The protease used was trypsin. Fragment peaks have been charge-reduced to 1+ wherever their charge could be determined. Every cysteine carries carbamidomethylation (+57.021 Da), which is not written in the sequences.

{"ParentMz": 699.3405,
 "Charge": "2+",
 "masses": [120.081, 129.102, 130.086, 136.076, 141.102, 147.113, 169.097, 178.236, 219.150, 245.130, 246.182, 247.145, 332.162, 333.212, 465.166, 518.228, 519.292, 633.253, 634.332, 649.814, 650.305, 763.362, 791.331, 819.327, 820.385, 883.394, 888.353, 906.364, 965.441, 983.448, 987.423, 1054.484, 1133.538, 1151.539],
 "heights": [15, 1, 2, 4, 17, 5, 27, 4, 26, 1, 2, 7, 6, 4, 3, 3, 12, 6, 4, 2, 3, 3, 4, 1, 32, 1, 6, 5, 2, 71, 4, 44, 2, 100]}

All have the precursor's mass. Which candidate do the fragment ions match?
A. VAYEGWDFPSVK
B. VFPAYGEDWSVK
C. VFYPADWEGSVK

Answer: B

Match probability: 0.99
Marked peaks: 120.081 imm. F, 129.102 y1-H2O, 130.086 y1-NH3, 136.076 imm. Y, 141.102 PA-CO internal, 147.113 y1, 169.097 PA internal, 219.150 a2, 245.130 FP internal, 246.182 y2, 247.145 b2, 332.162 PAY internal, 333.212 y3, 465.166 YGED internal, 518.228 PAYGE internal, 519.292 y4, 633.253 PAYGED internal, 649.814 y11 2+, 763.362 y6, 820.385 y7, 965.441 y8-H2O, 983.448 y8, 1054.484 y9, 1133.538 y10-H2O, 1151.539 y10